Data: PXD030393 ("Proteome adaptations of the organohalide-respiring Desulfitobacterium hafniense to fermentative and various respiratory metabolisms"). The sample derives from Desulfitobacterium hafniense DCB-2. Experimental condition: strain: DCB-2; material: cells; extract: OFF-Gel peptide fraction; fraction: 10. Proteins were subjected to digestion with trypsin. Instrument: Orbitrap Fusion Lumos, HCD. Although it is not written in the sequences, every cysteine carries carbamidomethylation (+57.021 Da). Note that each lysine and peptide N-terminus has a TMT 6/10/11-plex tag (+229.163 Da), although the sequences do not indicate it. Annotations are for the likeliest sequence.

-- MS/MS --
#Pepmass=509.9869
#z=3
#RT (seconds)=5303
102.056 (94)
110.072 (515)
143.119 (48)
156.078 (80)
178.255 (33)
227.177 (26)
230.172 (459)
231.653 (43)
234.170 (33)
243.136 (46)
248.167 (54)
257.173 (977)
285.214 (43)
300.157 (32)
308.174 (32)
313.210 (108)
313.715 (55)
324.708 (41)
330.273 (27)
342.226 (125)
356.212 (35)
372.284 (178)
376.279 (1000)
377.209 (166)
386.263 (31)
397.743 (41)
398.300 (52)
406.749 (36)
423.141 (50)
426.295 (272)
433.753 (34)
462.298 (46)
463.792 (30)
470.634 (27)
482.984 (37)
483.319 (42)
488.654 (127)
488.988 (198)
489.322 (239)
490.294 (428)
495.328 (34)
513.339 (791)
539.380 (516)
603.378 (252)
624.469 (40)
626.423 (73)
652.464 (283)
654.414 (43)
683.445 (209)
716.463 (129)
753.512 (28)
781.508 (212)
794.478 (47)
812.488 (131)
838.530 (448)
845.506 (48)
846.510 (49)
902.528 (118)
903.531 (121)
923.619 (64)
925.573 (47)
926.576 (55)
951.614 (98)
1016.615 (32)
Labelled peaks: immonium E (102.06), immonium H (110.07), int IL (227.18), cleaved tag (230.17), int LE (243.14), y2++ (257.17), int LEG (300.16), int GLH (308.17), y3++ (313.72), y4++ (342.23), y1 (376.28), b1 (377.21), y5-H2O++ (397.74), y5++ (406.75), b2-CH4SO (426.30), a2 (462.30), p-CH4SO+++ (488.65), p-CH4SO+++ M+1 (488.99), p-CH4SO+++ M+2 (489.32), b2 (490.29), y2-H2O (495.33), y2 (513.34), b3-CH4SO (539.38), b3 (603.38), y3 (626.42), b4-CH4SO (652.46), y4 (683.45), b4 (716.46), b5-CH4SO (781.51), y5-H2O (794.48), y5 (812.49), b6-CH4SO (838.53), b5 (845.51), b5 M+1 (846.51), b6 (902.53), b6 M+1 (903.53), y6 (925.57), y6 M+1 (926.58), b7-CH4SO (951.61)
Top hit: M[Oxidation]ILLEGLHK [0.99]
Modifications: oxidation on M1
Precursor error: +8.4 ppm
Share of listed intensity explained: 87%
Backbone bonds with an ion: 8 of 8
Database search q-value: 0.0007
Protein match: ABC transporter related (Dhaf_1042, B8FZM8)
Protein positions: 1-9
Species: Desulfitobacterium hafniense
Measured neutral mass: 1526.939 Da
Stretches of unproven order: none